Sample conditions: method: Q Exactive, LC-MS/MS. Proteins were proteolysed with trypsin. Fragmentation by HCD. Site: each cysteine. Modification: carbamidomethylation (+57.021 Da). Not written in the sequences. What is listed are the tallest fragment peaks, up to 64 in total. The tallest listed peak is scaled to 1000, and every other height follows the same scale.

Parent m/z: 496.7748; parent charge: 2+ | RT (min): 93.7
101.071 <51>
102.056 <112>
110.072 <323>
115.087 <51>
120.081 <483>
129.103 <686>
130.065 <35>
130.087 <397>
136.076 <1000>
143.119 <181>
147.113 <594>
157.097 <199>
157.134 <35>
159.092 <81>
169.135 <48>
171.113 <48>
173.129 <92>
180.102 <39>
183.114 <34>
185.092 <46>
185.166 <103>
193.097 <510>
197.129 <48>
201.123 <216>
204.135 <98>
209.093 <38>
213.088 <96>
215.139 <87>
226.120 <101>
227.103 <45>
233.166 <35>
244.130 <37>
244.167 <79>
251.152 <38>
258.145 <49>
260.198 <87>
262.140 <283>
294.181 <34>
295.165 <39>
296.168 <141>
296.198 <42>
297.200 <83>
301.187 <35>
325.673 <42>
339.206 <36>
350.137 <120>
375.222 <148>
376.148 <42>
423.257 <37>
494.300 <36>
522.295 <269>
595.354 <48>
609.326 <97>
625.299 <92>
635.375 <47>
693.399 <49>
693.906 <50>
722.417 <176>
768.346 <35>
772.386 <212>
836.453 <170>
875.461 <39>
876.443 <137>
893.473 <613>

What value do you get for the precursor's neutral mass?
Evaluating 2 × (m/z − 1.00728) gives 991.535 Da.

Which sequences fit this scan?
VGNSLFLDK (99%)

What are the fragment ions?
m/z 120.081: imm(F)
m/z 129.103: a2
m/z 130.087: y1-NH3
m/z 147.113: y1
m/z 157.097: b2
m/z 173.129: int(SL-CO)
m/z 183.114: int(SL-H2O)
m/z 201.123: int(SL)
m/z 244.130: y2-H2O
m/z 262.140: y2
m/z 375.222: y3
m/z 522.295: y4
m/z 635.375: y5
m/z 722.417: y6
m/z 836.453: y7
m/z 875.461: y8-H2O
m/z 876.443: y8-NH3
m/z 893.473: y8